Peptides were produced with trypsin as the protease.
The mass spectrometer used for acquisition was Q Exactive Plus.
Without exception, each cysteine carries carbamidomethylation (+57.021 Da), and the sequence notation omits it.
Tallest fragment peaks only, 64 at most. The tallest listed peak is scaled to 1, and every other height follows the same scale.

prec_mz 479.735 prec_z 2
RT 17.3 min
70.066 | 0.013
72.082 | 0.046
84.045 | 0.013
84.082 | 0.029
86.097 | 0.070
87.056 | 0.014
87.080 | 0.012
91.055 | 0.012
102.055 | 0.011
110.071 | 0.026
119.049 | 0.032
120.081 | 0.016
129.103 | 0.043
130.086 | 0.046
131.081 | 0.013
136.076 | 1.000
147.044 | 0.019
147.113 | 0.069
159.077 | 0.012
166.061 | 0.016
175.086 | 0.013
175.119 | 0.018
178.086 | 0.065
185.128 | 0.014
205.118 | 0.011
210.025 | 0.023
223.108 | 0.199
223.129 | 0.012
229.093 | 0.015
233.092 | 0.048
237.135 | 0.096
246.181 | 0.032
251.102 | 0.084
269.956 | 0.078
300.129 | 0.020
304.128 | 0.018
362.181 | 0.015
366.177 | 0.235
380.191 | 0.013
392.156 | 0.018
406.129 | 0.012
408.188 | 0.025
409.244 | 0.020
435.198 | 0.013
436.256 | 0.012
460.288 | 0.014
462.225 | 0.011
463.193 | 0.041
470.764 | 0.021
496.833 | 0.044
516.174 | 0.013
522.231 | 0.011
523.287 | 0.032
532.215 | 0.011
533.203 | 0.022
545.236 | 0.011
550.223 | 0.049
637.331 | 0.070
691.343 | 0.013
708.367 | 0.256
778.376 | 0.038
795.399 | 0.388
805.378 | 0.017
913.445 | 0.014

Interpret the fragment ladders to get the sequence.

With m/z 479.735 and charge 2+, the precursor has a neutral mass of 957.455 Da.

The y ladder begins at 19.018 (water plus a proton) and is read from the C-terminus:
y1 147.113: +128.095 = K
y2 246.181: +99.068 = V
y3 409.244: +163.063 = Y
y4 523.287: +114.043 = N
y5 637.331: +114.044 = N
y6 708.367: +71.036 = A
y7 795.399: +87.032 = S
Last y ion to MH+: 163.06 = Y

b ladder (N-terminus first), start = proton (1.007):
b2 251.102: +250.095 = a gap consistent with S + Y
b ion 550.223: +299.121 = residues left unassigned
Step from the final b ion to the whole peptide (MH+ - H2O): 390.23 = residues left unassigned

Calculated mass 957.456 Da; matched peptide YSANNYVK.

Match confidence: 0.99
Annotated peaks:
m/z 136.08: immonium Y
m/z 795.40: y7
m/z 708.37: y6
m/z 223.11: a2
m/z 251.10: b2
m/z 637.33: y5
m/z 147.11: y1
m/z 550.22: b5
m/z 233.09: b2-H2O
m/z 130.09: y1-NH3
m/z 72.08: immonium V
m/z 129.10: y1-H2O
m/z 463.19: int(ANNY)
m/z 778.38: y7-NH3
m/z 523.29: y4
m/z 246.18: y2
m/z 84.08: immonium K-NH3
m/z 533.20: b5-NH3
m/z 300.13: int(ANN)
m/z 409.24: y3
m/z 392.16: int(NNY)
m/z 304.13: b3-H2O
m/z 229.09: int(NN)
m/z 87.06: immonium N
m/z 131.08: int(SA-CO)
m/z 691.34: y6-NH3
m/z 159.08: int(SA)
m/z 522.23: a5
m/z 532.22: b5-H2O